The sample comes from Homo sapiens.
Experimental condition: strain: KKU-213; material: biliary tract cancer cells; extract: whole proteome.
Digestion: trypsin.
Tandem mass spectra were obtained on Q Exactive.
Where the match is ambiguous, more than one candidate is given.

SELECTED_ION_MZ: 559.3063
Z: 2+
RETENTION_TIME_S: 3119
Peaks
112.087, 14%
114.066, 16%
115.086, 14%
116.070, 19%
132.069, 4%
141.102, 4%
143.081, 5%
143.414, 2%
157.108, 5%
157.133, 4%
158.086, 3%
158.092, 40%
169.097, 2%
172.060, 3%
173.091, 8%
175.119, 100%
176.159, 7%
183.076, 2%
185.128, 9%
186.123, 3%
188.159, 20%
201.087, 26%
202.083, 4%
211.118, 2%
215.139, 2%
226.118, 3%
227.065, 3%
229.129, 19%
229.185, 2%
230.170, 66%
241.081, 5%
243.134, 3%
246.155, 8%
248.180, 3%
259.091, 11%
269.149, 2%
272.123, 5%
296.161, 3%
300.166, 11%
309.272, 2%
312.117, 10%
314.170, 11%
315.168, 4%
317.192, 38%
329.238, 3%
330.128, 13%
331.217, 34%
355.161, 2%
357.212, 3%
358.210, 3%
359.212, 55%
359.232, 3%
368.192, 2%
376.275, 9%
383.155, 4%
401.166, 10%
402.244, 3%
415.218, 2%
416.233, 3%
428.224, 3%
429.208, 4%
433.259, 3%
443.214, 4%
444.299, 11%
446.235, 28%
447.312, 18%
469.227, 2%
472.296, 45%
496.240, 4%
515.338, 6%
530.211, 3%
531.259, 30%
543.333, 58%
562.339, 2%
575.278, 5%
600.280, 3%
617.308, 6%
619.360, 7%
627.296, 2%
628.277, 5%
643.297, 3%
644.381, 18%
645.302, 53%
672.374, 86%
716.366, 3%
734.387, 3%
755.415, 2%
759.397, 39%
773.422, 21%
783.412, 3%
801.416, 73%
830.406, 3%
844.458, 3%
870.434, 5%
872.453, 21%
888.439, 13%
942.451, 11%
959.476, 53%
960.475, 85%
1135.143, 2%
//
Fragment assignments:
175.119	y1 +R
246.155	y2 +A
317.192	y3 +A
446.235	y4 +E
575.278	y5 +E
759.397	y7 +LA
359.212	b1 +(tmt)-E
472.296	b2 +L
543.333	b3 +A
672.374	b4 +E
801.416	b5 +E
872.453	b6 +A
157.108	y1-H2O
158.092	y1-NH3
229.129	y2-NH3
300.166	y3-NH3
428.224	y4-H2O
429.208	y4-NH3
783.412	b5-H2O
331.217	a1
444.299	a2
515.338	a3
644.381	a4
773.422	a5
844.458	a6
115.086	internal AA-CO
143.081	internal AA
157.133	internal LA-CO
173.091	internal AE-CO
183.076	internal AE-H2O
185.128	internal LA
201.087	internal AE
241.081	internal EE-H2O
259.091	internal EE
272.123	internal EAA
296.161	internal LAE-H2O
312.117	internal AEE-H2O
314.170	internal LAE
330.128	internal AEE
401.166	internal AEEA
443.214	internal LAEE
112.087	imm. R-NH3
230.170	intact tag
Top candidate: (tmt)-ELAEEAAR
Posterior probability: 0.99
Chemical formula: C44[13C]4H81N12[15N]O17 | Explained intensity: 67% | Bond coverage: 7 of 7 | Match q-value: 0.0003 | Protein: Plectin (PLEC, Q15149) | Observed mass: 1116.598 Da | Stretches of unproven order: none